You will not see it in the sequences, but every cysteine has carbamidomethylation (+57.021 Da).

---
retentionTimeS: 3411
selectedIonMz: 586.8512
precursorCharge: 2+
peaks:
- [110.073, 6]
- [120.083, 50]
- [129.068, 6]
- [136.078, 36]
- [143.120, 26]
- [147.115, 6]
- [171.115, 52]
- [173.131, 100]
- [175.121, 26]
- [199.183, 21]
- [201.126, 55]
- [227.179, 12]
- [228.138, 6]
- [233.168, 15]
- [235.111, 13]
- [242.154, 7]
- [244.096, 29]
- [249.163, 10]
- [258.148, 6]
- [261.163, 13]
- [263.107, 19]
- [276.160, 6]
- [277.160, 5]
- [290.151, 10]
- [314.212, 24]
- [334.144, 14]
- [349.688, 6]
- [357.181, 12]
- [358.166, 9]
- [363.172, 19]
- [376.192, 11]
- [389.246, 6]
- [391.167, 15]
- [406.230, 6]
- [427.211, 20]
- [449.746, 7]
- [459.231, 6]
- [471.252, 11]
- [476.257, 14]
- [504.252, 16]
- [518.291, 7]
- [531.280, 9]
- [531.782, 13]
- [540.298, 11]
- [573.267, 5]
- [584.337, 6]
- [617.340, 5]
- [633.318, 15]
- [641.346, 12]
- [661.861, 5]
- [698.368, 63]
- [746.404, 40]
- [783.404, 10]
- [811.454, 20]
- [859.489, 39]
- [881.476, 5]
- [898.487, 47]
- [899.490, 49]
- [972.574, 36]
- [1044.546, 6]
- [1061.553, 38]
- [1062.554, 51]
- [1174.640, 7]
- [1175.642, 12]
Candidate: SIILLDEIEK, 99%
Molecular formula: C53H93N11O18
Calculated monoisotopic mass: 1171.6700 Da
Precursor error: +15.2 ppm
Precursor neutral mass: 1171.688 Da
Peptide ends: one end was not made by the enzyme
Stretches of unproven order: S1-I2
Peak labels: 147.115 y_1; 173.131 a_2; 201.126 b_2; 258.148 y_2-H2O; 276.160 y_2; 314.212 b_3; 358.166 int. LDE; 389.246 y_3; 471.252 int. LLDE; 518.291 y_4; 633.318 y_5; 746.404 y_6; 859.489 y_7; 972.574 y_8

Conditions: Conditions of this sample: material: bacterial cells; medium: meat simulation medium; time: exponential growth phase. The protease here was trypsin. Mass spectrometer Q Exactive HF-X, fragmentation HCD.